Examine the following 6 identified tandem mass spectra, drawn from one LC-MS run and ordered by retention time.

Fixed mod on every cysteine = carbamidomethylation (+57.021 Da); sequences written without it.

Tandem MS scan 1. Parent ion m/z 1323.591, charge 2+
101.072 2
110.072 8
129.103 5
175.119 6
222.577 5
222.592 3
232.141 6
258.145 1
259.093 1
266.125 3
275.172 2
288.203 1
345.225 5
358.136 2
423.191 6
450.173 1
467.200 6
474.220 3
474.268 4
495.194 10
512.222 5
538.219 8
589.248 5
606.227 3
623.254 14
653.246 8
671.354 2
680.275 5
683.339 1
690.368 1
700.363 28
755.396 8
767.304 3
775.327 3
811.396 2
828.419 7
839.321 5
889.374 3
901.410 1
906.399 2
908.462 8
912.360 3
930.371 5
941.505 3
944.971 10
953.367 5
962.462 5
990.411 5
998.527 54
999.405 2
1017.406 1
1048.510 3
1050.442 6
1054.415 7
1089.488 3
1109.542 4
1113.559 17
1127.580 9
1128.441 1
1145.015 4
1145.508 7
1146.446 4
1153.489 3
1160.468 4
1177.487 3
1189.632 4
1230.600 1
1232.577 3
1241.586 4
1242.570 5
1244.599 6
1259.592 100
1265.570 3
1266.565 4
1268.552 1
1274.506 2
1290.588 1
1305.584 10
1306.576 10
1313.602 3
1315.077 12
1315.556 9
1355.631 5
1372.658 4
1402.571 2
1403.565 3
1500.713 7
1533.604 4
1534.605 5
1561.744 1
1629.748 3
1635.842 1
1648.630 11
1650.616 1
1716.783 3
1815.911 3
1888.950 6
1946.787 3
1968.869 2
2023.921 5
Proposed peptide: DNQHQGSYSEGAQMN[Deamidated]GIQPEEIGR
Posterior probability: 0.90
Alternatives: none in contention
Fragment assignments: y9 (998.527), y6 (700.363), y10 (1113.559), b5 (623.254), precursor-NH3++ (1315.077), b15 (1648.630), b4 (495.194), immonium H (110.072), y21++ 13C (1145.508), y14 (1500.713), y7 (828.419), y2 (232.141), a4 (467.200), y11 (1244.599), y1 (175.119), y12-NH3 (1355.631), y19 (2023.921), y3 (345.225), b8 (930.371), b14 13C (1534.605), b6 (680.275), y4 (474.268), y21++ (1145.015), b14 (1533.604), y12 (1372.658), b10 (1146.446), b5-NH3 (606.227), y16 (1716.783), b8-H2O (912.360), b7 (767.304), y8 (941.505), b18 (1946.787), y15 (1629.748), b13 13C (1403.565), int(QH) (266.125), immonium Q (101.072), y7-NH3 (811.396), b13 (1402.571), b12 (1274.506), b3 (358.136), y6-NH3 (683.339), b10-H2O (1128.441), b9 (1017.406), int(EE) (259.093)

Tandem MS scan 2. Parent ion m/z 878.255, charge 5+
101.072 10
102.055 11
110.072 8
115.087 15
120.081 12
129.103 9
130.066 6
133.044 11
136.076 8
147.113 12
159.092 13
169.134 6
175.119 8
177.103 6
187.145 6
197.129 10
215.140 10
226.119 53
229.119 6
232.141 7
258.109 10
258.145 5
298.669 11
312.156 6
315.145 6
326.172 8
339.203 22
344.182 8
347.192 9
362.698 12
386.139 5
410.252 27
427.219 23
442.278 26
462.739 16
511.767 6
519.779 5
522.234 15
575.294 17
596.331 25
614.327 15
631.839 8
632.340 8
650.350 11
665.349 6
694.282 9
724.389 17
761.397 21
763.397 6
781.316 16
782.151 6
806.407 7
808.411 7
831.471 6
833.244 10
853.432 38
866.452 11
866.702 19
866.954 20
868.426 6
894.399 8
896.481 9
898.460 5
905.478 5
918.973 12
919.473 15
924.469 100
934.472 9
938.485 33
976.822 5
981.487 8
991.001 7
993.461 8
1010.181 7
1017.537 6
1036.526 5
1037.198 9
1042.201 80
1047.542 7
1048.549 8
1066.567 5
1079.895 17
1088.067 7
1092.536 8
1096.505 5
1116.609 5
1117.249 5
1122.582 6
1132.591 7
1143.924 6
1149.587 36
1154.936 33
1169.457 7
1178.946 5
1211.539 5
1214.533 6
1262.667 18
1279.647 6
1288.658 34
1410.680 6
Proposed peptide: RGPVWQEAPQLPVDPHRDTILNAIEQHPVVVISGDTGCGK at M+1
Posterior probability: 0.90
Alternatives: none in contention
Fragment assignments: b8 (924.469), y29+++ (1042.201), int(PQ) (226.119), b7 (853.432), b10 (1149.587), y13 (1288.658), y32+++ (1154.936), y26+++ (938.485), b4 (410.252), b5 (596.331), b7++ (427.219), int(PQL) (339.203), b11 (1262.667), b6 (724.389), y30+++ (1079.895), b10++ (575.294), y8 (781.316), b8++ (462.739), y5 (522.234), immonium W (159.092), b6++ (362.698), y1 (147.113), immonium E (102.055), int(PQLPVD) (650.350), b5++ (298.669), immonium C(cam) (133.044), int(TI) (215.140), int(PV) (197.129), immonium Q (101.072), int(QE) (258.109), a8 (896.481), y1-H2O (129.103), y7 (694.282), immonium H (110.072), y11 (1092.536), b11++ 13C (632.340), b11++ (631.839), y10 (993.461), y9 (894.399), y19++ (991.001), y20++ (1047.542), y23+++ (808.411), int(TI-CO) (187.145), y31+++ (1122.582), int(WQ) (315.145), int(PV-CO) (169.134), int(PVD) (312.156), y17++ (898.460), int(ISG) (258.145), y27+++ (976.822)

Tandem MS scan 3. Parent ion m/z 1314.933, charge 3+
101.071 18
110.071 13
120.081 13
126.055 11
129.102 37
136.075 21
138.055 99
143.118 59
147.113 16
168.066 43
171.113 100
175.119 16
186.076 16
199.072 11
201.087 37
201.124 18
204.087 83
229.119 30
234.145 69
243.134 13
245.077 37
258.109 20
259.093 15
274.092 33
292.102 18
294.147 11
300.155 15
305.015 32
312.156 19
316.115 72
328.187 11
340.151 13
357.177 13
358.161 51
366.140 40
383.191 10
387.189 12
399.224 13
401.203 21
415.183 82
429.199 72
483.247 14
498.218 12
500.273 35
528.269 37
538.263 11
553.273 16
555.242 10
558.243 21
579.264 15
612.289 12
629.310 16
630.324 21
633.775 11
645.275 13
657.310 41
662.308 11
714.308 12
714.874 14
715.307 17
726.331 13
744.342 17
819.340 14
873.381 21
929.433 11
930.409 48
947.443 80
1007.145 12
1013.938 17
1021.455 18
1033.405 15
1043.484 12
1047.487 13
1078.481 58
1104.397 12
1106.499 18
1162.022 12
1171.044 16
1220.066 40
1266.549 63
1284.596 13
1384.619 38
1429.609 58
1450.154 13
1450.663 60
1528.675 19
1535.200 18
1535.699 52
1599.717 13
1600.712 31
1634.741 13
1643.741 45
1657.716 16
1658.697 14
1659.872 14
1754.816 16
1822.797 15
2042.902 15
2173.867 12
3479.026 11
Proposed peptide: VAEDLESEGLMAEEVQAVQQQEVYGMMPRDETDSK at M+1
Posterior probability: 0.90
Alternatives: none in contention
Fragment assignments: b2 (171.113), b4 (415.183), y8 (947.443), int(AEDL) (429.199), int(AED) (316.115), y2 (234.145), y11 (1266.549), y25++ 13C (1450.663), a2 (143.118), y12 (1429.609), y9 (1078.481), y27++ 13C (1535.699), int(EDL) (358.161), b9 (930.409), b6 (657.310), y21++ (1220.066), y24++ (1384.619), b5 (528.269), int(ED) (245.077), int(AE) (201.087), y1-H2O (129.102), a5 (500.273), int(DL) (229.119), immonium Y (136.075), b8 (873.381), int(QE) (258.109), y13 (1528.675), y19++ (1106.499), y27++ (1535.200), immonium Q (101.071), y17++ (1021.455), int(DL-CO) (201.124), b7 (744.342), y12++ (715.307), a6 (629.310), y14 (1657.716), y1 (147.113), b3 (300.155), int(EE) (259.093), y5 (579.264), y25++ (1450.154), int(LE) (243.134), y28++ (1599.717), y22++ (1284.596), int(EDL-H2O) (340.151), b7-H2O (726.331), y29-NH3++ (1634.741), int(EVQ) (357.177), a4 (387.189), y20-NH3++ (1162.022), b10 (1043.484), int(PRDETD) (714.308), y8-H2O (929.433), y11++ (633.775)

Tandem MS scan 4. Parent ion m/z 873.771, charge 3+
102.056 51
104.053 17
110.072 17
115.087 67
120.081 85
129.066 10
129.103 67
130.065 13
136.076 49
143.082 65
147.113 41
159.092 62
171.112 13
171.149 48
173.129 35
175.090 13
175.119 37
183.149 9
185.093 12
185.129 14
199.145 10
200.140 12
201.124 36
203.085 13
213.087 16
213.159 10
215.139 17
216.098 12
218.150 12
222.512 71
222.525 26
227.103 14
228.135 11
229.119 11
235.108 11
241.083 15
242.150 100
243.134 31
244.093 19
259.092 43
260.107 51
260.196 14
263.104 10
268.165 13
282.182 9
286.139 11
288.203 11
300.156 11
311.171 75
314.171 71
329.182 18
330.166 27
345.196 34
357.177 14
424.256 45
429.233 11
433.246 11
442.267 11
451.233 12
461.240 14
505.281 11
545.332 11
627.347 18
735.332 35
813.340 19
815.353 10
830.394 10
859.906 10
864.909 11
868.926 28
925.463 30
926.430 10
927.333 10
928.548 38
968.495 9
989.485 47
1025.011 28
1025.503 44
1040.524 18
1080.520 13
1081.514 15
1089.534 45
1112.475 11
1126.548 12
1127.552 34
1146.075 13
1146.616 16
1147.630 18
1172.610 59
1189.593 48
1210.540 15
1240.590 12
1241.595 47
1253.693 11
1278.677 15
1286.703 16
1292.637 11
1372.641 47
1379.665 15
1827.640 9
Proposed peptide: [Carbamyl]-VVSLEAELQDISSQESKDEASLAK
Posterior probability: 0.90
Alternatives: none in contention
Fragment assignments: b2 (242.150), b3-H2O (311.171), int(LEA) (314.171), a1 (115.087), y1-H2O (129.103), b1 (143.082), immonium E (102.056), y22++ (1189.593), y18++ (989.485), y20++ (1089.534), b4-H2O (424.256), y1 (147.113), y2-NH3 (201.124), b10 (1127.552), y19++ (1025.011), int(SLE) (330.166), b3 (329.182), y13 (1379.665), int(LQD) (357.177), y21++ (1146.075), y20-H2O++ (1080.520), y2 (218.150), y2-H2O (200.140), b4 (442.267), y12 (1292.637), int(VSLE) (429.233), y16-NH3++ (859.906)

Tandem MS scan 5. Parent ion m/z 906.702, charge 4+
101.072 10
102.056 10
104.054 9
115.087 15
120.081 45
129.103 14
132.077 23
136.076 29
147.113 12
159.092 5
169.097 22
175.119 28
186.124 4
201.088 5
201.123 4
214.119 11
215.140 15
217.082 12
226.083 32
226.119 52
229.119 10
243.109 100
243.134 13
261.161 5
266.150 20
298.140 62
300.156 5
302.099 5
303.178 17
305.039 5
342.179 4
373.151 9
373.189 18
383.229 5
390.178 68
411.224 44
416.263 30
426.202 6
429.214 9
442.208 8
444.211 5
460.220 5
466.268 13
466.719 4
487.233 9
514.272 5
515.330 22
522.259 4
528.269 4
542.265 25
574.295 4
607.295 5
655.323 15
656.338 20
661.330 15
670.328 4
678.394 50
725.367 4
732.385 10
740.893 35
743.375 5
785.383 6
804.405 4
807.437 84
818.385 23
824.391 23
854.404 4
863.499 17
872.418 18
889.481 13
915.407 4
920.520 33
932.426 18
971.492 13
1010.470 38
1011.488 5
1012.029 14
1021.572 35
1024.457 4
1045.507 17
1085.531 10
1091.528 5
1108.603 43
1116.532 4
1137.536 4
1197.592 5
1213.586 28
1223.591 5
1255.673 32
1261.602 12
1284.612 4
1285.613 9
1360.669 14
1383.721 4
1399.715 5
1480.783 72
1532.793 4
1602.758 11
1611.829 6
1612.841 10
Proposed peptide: NQFPPAYGGISEVNQPAELMPQFSTIEYVIQR
Posterior probability: 0.99
Alternatives: none in contention
Fragment assignments: b2 (243.109), y6 (807.437), y12 (1480.783), b3 (390.178), int(PAE) (298.140), int(QP) (226.119), y5 (678.394), immonium F (120.081), int(PAEL) (411.224), y9 (1108.603), y12++ (740.893), y8 (1021.572), y7 (920.520), y10 (1255.673), b2-NH3 (226.083), y3 (416.263), immonium Y (136.076), y1 (175.119), int(PAELM) (542.265), b7 (818.385), int(PA) (169.097), y4 (515.330), int(PPA) (266.150), b9 (932.426), int(QFP) (373.189), b10 (1045.507), y2 (303.178), b6 (655.323), int(TI) (215.140), b13 (1360.669), int(EL) (243.134), b12 (1261.602), int(SE) (217.082), b15 (1602.758), int(VN) (214.119), y13 13C (1612.841), immonium E (102.056), int(EV) (229.119), y12-NH3++ (732.385), immonium Q (101.072), immonium M (104.054), b4 (487.233), b3-NH3 (373.151), int(PPAY) (429.214), int(QPAE) (426.202), y13 (1611.829), int(AE) (201.088), int(PQFS) (460.220), int(VN-CO) (186.124), y11 (1383.721), b9-NH3 (915.407), int(IS) (201.123), int(FPP) (342.179)

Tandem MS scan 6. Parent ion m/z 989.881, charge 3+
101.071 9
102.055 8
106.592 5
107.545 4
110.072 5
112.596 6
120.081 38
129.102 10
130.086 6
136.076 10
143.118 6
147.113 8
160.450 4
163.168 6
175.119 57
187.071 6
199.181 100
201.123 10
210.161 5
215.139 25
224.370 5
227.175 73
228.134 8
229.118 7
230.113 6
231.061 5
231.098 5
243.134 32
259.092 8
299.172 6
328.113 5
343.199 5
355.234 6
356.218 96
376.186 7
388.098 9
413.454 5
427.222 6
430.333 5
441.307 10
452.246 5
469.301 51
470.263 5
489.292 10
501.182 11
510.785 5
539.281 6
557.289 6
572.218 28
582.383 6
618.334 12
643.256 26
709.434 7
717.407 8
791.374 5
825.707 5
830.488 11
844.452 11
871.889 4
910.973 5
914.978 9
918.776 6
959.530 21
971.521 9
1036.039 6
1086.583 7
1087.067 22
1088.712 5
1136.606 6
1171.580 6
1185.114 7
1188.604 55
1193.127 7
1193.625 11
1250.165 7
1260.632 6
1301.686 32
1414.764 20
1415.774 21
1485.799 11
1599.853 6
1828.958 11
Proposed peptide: IIELLNVTELTQNALINDELVEWKR at M+1
Posterior probability: 0.90
Alternatives: none in contention
Fragment assignments: a2 (199.181), b3 (356.218), b2 (227.175), y1 (175.119), y9 (1188.604), b4 (469.301), int(IE) (243.134), y10 (1301.686), int(LT) (215.139), y7 (959.530), y11 13C (1415.774), y11 (1414.764), y4 (618.334), y20++ 13C (1193.625), y12 (1485.799), y6 (830.488), y15 (1828.958), a4 (441.307), int(VT) (201.123), y3 (489.292), y16++ (971.521), y15++ (914.978), immonium Q (101.071), int(LN) (228.134), immonium E (102.055), y5 (717.407), y18++ (1086.583), int(VE) (229.118), y20++ (1193.127), y13 (1599.853), int(NAL) (299.172), y17++ (1036.039), y9-NH3 (1171.580), int(TQ) (230.113), b5 (582.383), int(ELLN) (470.263), int(LTQ) (343.199), int(TE) (231.098)

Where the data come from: The sample was sourced from Homo sapiens. Sample conditions: material: kidney tissue; method: LC-MS/MS, Q Exactive HF. Digestion enzyme: trypsin. Fragmentation by HCD.